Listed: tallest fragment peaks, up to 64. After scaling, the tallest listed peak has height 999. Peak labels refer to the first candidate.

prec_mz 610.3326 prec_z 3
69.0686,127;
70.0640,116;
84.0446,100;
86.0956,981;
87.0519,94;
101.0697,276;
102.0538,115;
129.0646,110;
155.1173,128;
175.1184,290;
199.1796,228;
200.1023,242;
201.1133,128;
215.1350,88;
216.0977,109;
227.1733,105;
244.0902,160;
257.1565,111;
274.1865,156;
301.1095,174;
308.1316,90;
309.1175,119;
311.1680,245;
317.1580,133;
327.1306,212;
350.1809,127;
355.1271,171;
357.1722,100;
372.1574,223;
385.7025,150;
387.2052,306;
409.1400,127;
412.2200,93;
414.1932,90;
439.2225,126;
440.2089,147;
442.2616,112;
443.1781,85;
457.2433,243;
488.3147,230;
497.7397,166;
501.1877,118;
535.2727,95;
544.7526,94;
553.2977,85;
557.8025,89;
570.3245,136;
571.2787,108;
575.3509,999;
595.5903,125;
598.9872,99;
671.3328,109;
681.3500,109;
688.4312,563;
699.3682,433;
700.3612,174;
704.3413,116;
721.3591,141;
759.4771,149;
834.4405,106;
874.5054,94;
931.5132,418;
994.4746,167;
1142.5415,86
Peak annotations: 175.1184 = y1; 488.3147 = y4; 575.3509 = y5; 688.4312 = y6; 759.4771 = y7; 874.5054 = y8; 931.5132 = y9; 216.0977 = b2; 457.2433 = b4; 570.3245 = b5; 699.3682 = b6; 327.1306 = b3-17; 439.2225 = b4-18; 440.2089 = b4-17; 553.2977 = b5-17; 681.3500 = b6-18; 101.0697 = a1; 200.1023 = int(AQ); 84.0446 = immonium E-18; 86.0956 = immonium L/I; 102.0538 = immonium E
Match: QSQILEAQGDAISTVLR (0.98)
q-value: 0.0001
Organism: Haloferax mediterranei
Observed mass: 1827.976 Da
Residues whose order the peaks leave open: Q1-S2, Q3-I4, A7-Q8, T14-L16
Another precursor seems to contribute: LLC(+57.02)LFNADVR/2 at m/z 610.83, with 227.1733 = b2; 274.1865 = y2; 387.2052 = b3; 721.3591 = y6; 834.4405 = y7; 994.4746 = y8

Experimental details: The specimen is from Haloferax mediterranei ATCC 33500. Recorded for this sample: strain: R-4 (ATCC 33500); material: membrane fraction (detergent micelles); genotype: wild type; treatment: anaerobic with 50 mM nitrate (denitrifying); time: 6 days anaerobic incubation; medium: 20% salt water with 0.5% yeast extract; extract: Triton X-100 solubilised membrane proteins; method: reversed-phase peptide LC, positive ESI QTOF, Auto MS/MS. The enzyme used for digestion was trypsin. MS2 fragmentation method: CID.